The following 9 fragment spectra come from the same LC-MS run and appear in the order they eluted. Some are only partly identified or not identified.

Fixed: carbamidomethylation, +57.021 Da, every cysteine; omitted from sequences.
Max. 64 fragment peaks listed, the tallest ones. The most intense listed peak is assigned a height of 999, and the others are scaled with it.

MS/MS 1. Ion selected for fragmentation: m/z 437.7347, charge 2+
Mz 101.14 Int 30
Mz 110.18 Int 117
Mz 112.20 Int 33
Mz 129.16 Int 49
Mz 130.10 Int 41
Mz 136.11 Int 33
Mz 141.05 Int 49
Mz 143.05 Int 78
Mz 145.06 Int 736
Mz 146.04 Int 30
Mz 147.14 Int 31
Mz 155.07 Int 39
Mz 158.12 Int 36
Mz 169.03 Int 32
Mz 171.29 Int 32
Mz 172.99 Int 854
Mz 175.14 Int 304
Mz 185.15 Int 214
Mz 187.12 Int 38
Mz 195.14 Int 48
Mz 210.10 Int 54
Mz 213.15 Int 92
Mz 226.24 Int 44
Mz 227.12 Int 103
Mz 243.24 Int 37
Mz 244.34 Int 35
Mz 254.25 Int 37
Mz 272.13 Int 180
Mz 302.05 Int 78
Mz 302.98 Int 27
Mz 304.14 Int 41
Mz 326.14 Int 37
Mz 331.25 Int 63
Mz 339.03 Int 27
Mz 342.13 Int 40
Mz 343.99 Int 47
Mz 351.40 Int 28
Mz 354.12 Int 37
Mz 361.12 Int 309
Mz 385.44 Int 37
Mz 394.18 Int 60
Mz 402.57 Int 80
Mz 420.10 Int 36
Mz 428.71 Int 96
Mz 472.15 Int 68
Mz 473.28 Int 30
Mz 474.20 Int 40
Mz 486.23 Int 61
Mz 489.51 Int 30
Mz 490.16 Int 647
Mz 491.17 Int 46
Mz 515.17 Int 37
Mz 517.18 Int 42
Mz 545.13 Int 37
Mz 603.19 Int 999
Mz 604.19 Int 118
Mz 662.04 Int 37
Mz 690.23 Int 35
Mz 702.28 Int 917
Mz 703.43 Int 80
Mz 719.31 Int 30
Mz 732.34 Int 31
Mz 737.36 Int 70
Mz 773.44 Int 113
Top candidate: TAVIEGER (confident)
Modified residues: none
Calculated mass: 873.4556 Da
Matched intensity: 71%
Residues whose order the peaks leave open: none
Fragment ions: 175.14 -> y1, 304.14 -> y2, 361.12 -> y3, 490.16 -> y4, 603.19 -> y5, 702.28 -> y6, 773.44 -> y7, 172.99 -> b2, 272.13 -> b3, 158.12 -> y1-NH3, 472.15 -> y4-H2O, 155.07 -> b2-H2O, 145.06 -> a2, 486.23 -> a5, 428.71 -> parent-H2O++, 491.17 -> y4 isotope, 604.19 -> y5 isotope, 703.43 -> y6 isotope

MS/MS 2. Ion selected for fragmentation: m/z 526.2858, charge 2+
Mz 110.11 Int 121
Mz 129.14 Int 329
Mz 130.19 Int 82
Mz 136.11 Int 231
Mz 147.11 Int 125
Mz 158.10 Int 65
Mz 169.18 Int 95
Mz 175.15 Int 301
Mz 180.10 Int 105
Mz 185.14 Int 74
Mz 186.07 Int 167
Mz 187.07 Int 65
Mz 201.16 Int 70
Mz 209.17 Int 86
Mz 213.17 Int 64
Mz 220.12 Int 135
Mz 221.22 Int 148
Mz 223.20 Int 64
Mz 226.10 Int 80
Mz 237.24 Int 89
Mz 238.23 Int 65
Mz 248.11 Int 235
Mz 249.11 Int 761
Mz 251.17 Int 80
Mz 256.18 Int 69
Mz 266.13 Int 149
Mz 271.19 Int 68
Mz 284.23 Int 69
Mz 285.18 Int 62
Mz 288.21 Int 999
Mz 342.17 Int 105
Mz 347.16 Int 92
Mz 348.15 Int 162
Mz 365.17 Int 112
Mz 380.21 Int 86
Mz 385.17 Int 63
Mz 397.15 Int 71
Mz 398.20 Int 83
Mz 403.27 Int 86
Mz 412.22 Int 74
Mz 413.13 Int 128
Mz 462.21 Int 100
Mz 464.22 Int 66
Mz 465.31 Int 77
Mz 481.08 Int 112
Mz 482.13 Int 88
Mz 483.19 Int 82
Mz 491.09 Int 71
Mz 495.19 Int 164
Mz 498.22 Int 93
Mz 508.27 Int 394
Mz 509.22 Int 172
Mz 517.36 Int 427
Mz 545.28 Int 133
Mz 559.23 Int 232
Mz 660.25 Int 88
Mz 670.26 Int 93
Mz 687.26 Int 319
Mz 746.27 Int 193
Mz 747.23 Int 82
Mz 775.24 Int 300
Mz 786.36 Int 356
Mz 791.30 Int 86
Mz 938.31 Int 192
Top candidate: QHVQGVDIR (confident)
Modified residues: none
Calculated mass: 1050.5570 Da
Matched intensity: 50%
Residues whose order the peaks leave open: G5-V6
Fragment ions: 175.15 -> y1, 288.21 -> y2, 403.27 -> y3, 559.23 -> y5, 687.26 -> y6, 786.36 -> y7, 462.21 -> y8++, 266.13 -> b2, 365.17 -> b3, 158.10 -> y1-NH3, 385.17 -> y3-H2O, 670.26 -> y6-NH3, 248.11 -> b2-H2O, 249.11 -> b2-NH3, 347.16 -> b3-H2O, 348.15 -> b3-NH3, 746.27 -> b7-H2O, 465.31 -> a4, 517.36 -> parent-H2O++, 110.11 -> H immonium, 747.23 -> b7-H2O isotope

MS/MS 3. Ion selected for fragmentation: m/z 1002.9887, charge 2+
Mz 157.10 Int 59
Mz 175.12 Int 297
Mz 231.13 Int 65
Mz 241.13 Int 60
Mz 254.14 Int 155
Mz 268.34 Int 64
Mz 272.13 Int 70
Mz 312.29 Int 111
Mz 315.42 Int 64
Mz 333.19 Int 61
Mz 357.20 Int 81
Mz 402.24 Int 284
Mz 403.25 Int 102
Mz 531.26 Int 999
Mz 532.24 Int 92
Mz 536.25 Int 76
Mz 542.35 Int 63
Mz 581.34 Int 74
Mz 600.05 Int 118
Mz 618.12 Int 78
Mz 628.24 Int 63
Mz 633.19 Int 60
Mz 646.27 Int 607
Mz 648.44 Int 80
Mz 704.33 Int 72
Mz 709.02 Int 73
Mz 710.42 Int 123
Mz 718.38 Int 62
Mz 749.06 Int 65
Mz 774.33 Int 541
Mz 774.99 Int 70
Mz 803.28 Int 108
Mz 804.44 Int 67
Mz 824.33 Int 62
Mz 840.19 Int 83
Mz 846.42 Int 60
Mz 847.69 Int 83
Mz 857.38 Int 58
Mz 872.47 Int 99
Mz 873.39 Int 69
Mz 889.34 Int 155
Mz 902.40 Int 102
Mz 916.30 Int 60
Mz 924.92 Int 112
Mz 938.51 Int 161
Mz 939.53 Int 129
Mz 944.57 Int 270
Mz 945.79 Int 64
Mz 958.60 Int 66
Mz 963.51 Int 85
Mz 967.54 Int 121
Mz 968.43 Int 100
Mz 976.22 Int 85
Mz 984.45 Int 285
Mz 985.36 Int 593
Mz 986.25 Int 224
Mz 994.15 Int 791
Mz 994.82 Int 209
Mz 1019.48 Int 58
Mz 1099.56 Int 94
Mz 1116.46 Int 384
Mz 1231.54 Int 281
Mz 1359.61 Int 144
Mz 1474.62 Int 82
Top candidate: RPFAGNTGTVDDKDEVQR (confident)
Modified residues: none
Calculated mass: 2003.9661 Da
Matched intensity: 57%
Residues whose order the peaks leave open: F3-T9, V10-D11, V16-Q17
Fragment ions: 175.12 -> y1, 402.24 -> y3, 531.26 -> y4, 646.27 -> y5, 774.33 -> y6, 889.34 -> y7, 924.92 -> y17++, 254.14 -> b2, 902.40 -> b9, 1116.46 -> b11, 1231.54 -> b12, 1359.61 -> b13, 1474.62 -> b14, 157.10 -> y1-H2O, 628.24 -> y5-H2O, 872.47 -> y7-NH3, 984.45 -> b10-NH3, 1099.56 -> b11-NH3, 994.15 -> parent-H2O++, 403.25 -> y3 isotope, 532.24 -> y4 isotope, 873.39 -> y7-NH3 isotope

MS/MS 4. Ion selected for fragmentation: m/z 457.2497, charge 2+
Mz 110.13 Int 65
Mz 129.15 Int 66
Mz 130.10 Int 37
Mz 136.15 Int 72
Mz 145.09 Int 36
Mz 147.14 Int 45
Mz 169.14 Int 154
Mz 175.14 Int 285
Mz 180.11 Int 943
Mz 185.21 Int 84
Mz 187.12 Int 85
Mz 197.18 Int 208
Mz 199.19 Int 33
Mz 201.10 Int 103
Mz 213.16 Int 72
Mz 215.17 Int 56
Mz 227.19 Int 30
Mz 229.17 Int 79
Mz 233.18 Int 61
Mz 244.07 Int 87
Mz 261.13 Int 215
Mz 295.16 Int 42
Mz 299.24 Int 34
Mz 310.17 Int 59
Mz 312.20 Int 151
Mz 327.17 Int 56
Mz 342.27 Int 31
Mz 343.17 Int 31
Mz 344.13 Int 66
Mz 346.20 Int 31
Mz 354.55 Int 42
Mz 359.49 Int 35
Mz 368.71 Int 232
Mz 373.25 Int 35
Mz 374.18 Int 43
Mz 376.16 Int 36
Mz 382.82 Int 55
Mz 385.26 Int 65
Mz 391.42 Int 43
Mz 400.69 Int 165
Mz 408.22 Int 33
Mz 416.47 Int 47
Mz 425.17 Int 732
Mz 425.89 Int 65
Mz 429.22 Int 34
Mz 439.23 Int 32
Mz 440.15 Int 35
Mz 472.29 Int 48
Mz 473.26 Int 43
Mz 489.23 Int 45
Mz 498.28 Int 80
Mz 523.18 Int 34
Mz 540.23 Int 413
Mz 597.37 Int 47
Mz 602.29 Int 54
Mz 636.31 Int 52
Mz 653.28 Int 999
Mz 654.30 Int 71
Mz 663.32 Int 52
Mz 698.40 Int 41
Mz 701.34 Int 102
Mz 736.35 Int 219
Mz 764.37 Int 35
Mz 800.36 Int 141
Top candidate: LM(+15.99)LDIHR (confident)
Modified residues: oxidation on M2
Calculated mass: 912.4851 Da
Matched intensity: 50%
Protein: Uncharacterized protein (SPN3US_0243, G5DEY6)
Protein's organism: Salmonella phage
Residues whose order the peaks leave open: none
Fragment ions: 175.14 -> y1, 312.20 -> y2, 425.17 -> y3, 540.23 -> y4, 653.28 -> y5, 327.17 -> y5++, 800.36 -> y6, 400.69 -> y6++, 261.13 -> b2, 374.18 -> b3, 489.23 -> b4, 602.29 -> b5, 295.16 -> y2-NH3, 408.22 -> y3-NH3, 523.18 -> y4-NH3, 636.31 -> y5-NH3, 244.07 -> b2-NH3, 233.18 -> a2, 346.20 -> a3, 110.13 -> H immonium, 654.30 -> y5 isotope

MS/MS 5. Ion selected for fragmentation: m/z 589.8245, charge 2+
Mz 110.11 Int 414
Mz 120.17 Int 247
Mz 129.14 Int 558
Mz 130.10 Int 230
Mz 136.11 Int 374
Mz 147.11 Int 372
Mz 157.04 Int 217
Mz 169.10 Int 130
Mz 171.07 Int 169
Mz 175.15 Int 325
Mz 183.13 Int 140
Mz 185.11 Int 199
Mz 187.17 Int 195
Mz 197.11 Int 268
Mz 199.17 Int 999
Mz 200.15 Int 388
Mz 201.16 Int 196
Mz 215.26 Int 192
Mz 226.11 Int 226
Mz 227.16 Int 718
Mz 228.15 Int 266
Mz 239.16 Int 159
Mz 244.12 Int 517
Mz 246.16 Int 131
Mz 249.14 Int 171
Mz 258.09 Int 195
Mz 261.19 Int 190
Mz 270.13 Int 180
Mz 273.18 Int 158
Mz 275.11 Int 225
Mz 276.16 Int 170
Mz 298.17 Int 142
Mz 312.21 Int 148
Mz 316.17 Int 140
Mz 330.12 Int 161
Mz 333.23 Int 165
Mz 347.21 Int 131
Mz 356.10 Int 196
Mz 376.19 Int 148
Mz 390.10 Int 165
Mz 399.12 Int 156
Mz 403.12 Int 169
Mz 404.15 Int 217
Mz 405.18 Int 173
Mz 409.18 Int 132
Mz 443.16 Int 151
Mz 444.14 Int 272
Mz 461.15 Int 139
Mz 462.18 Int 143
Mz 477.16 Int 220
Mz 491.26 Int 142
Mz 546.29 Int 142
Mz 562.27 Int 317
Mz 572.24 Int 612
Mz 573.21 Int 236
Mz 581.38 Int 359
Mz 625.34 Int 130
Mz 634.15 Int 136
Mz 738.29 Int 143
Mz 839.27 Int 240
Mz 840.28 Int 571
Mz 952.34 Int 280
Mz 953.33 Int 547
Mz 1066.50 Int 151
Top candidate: LLITNYQGEK (confident)
Modified residues: none
Calculated mass: 1177.6343 Da
Matched intensity: 30%
Protein: DNA-directed RNA polymerase (SPN3US_0034, G5DEC7)
Protein's organism: Salmonella phage
Residues whose order the peaks leave open: N5-Y6, G8-E9
Fragment ions: 147.11 -> y1, 333.23 -> y3, 461.15 -> y4, 738.29 -> y6, 839.27 -> y7, 952.34 -> y8, 227.16 -> b2, 129.14 -> y1-H2O, 258.09 -> y2-H2O, 316.17 -> y3-NH3, 443.16 -> y4-H2O, 444.14 -> y4-NH3, 199.17 -> a2, 312.21 -> a3, 136.11 -> Y immonium

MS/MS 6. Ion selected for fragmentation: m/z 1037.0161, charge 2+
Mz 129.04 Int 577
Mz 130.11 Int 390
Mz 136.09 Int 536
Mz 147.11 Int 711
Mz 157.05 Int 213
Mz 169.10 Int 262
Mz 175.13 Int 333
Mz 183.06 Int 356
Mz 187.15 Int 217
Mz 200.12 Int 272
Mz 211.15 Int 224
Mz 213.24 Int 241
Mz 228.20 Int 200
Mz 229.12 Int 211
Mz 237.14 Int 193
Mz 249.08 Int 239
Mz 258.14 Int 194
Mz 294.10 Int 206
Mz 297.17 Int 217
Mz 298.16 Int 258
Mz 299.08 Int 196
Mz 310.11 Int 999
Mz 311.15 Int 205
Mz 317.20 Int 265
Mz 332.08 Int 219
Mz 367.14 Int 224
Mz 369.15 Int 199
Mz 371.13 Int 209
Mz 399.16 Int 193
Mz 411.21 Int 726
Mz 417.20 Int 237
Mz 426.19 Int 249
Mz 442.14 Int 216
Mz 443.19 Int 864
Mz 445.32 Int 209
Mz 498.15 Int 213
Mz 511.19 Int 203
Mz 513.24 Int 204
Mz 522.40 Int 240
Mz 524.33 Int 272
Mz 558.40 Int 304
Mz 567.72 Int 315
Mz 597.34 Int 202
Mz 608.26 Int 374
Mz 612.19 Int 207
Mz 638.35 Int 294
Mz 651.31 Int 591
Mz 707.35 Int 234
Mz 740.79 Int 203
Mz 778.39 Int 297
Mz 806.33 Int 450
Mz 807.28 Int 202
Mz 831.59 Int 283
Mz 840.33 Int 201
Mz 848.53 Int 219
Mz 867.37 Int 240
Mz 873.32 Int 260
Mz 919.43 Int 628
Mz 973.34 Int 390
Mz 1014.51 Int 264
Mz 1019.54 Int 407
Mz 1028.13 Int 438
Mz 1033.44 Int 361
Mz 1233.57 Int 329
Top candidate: RGNDYSILNTVSDNLTYK (confident)
Modified residues: none
Calculated mass: 2072.0174 Da
Matched intensity: 42%
Residues whose order the peaks leave open: R1-D4, Y5-I7, S12-D13, T16-Y17
Fragment ions: 147.11 -> y1, 411.21 -> y3, 524.33 -> y4, 638.35 -> y5, 840.33 -> y7, 443.19 -> b4, 806.33 -> b7, 919.43 -> b8, 1033.44 -> b9, 567.72 -> b10++, 1233.57 -> b11, 426.19 -> b4-NH3, 129.04 -> a1, 778.39 -> a7, 310.11 -> y2 or b3-H2O, 1028.13 -> parent-H2O++, 136.09 -> Y immonium, 807.28 -> b7 isotope

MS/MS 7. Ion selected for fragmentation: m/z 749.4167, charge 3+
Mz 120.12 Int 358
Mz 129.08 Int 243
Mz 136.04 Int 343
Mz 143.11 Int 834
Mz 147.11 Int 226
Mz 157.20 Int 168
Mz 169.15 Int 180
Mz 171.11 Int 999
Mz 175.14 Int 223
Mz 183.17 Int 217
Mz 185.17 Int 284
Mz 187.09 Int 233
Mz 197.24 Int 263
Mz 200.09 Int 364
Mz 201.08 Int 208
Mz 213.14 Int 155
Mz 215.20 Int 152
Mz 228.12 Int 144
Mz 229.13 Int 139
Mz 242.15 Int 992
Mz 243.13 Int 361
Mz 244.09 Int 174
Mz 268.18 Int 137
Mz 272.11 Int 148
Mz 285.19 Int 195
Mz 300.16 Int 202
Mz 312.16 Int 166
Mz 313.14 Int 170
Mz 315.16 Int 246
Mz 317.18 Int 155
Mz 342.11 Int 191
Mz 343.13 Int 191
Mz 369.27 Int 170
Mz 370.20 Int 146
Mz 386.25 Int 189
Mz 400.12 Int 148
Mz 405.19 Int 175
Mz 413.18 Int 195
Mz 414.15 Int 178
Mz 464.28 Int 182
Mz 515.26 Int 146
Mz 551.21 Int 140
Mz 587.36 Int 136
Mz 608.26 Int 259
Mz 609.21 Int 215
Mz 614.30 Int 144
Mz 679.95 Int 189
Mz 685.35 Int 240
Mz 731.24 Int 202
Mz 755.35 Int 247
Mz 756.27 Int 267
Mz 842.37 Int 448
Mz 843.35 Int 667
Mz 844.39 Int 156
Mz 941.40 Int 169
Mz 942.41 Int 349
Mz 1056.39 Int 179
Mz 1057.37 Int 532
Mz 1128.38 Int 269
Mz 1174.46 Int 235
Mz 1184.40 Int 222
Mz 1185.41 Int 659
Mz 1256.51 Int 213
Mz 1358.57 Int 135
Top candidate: VAEAGYIAIALNDTTEVVIKR (fairly confident)
Modified residues: none
Calculated mass: 2245.2318 Da
Matched intensity: 23%
Residues whose order the peaks leave open: V1-A2, A4-I9, A10-L11, N12-E16, V17-K20
Fragment ions: 175.14 -> y1, 614.30 -> y5, 1174.46 -> y10, 1358.57 -> y12, 679.95 -> y12++, 171.11 -> b2, 300.16 -> b3, 157.20 -> y1-H2O, 285.19 -> y2-H2O, 143.11 -> a2, 272.11 -> a3, 515.26 -> y4 or y14+++, 136.04 -> Y immonium

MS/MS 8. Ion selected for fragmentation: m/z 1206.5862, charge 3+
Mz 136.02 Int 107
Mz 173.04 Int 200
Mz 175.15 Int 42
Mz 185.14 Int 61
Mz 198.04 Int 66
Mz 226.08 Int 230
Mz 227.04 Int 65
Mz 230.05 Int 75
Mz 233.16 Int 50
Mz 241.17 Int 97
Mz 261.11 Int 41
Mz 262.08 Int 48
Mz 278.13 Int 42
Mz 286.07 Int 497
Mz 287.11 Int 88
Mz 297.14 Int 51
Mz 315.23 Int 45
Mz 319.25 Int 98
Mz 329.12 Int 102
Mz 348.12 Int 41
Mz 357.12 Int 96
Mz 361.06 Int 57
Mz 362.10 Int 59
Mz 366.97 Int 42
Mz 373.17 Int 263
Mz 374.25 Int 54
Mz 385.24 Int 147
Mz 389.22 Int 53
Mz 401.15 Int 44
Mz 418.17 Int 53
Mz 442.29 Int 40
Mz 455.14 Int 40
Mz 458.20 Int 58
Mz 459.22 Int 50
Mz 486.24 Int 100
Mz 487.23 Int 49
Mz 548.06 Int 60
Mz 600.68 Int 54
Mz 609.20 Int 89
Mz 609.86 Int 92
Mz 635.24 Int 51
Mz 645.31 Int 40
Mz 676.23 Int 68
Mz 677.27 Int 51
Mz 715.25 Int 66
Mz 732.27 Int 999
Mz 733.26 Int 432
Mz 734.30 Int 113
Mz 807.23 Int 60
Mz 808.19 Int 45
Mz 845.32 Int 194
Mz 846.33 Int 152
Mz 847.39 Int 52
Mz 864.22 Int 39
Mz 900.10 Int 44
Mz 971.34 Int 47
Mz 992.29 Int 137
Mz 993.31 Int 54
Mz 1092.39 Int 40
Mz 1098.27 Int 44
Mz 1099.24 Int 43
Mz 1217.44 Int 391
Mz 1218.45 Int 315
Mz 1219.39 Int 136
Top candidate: TALVPYSAEQMYQLVNDVQSYPQFLPGCVGSR (fairly confident)
Modified residues: only the fixed ones
Calculated mass: 3616.7330 Da
Matched intensity: 50%
Residues whose order the peaks leave open: T1-A2, P5-Y6, S7-Y21, P22-Q23, L25-P26, G27-C28
Fragment ions: 175.15 -> y1, 262.08 -> y2, 319.25 -> y3, 418.17 -> y4, 635.24 -> y6, 845.32 -> y8, 992.29 -> y9, 1217.44 -> y11, 609.20 -> y11++, 173.04 -> b2, 286.07 -> b3, 385.24 -> b4, 645.31 -> b6, 401.15 -> y4-NH3, 357.12 -> a4, 732.27 -> y7 or b7, 136.02 -> Y immonium, 993.31 -> y9 isotope, 1218.45 -> y11 isotope

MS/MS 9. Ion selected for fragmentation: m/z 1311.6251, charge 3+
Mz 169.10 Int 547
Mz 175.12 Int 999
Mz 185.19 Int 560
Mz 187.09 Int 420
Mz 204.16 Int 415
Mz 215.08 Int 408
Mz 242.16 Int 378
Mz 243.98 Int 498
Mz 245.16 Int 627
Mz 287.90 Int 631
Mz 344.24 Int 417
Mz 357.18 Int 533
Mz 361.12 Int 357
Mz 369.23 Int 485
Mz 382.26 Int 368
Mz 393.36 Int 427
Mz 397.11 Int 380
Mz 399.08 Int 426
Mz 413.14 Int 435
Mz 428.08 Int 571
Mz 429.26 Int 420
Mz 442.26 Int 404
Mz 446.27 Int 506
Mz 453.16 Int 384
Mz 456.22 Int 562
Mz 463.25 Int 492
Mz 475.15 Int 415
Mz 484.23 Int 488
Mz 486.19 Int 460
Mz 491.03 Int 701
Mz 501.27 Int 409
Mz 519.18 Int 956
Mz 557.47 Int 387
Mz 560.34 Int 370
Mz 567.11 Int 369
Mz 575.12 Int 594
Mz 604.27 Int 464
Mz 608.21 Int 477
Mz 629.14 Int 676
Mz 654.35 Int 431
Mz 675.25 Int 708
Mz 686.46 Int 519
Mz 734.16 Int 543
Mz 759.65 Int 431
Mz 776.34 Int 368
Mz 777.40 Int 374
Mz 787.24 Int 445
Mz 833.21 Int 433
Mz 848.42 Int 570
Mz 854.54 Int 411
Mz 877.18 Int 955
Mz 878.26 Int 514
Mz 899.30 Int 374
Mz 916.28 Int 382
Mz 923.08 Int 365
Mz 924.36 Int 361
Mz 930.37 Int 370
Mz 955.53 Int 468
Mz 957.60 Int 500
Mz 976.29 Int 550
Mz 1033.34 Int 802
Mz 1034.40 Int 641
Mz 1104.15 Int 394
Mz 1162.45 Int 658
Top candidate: QLDLPMM(+15.99)VENNTSAYGTGFTVTIEAAEGVTTGVSAADR (tentative); QLDLPM(+15.99)MVENNTSAYGTGFTVTIEAAEGVTTGVSAADR (tentative)
Too few site-determining ions to place the modification firmly.
Fragment ions for the leading candidate: 175.12 -> y1, 361.12 -> y3, 519.18 -> y5, 675.25 -> y7, 776.34 -> y8, 877.18 -> y9, 976.29 -> y10, 1033.34 -> y11, 1162.45 -> y12, 924.36 -> y19++, 242.16 -> b2, 357.18 -> b3, 567.11 -> b5, 878.26 -> y9 isotope, 1034.40 -> y11 isotope

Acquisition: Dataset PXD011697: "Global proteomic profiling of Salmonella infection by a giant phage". Sample origin: Salmonella phage SPN3US. The sample: material: cells; medium: M9CA medium with glucose. Protein digestion was performed with trypsin. The instrument used was Orbitrap Fusion Lumos. Fragments were measured at unit resolution, so match them within 0.5 m/z.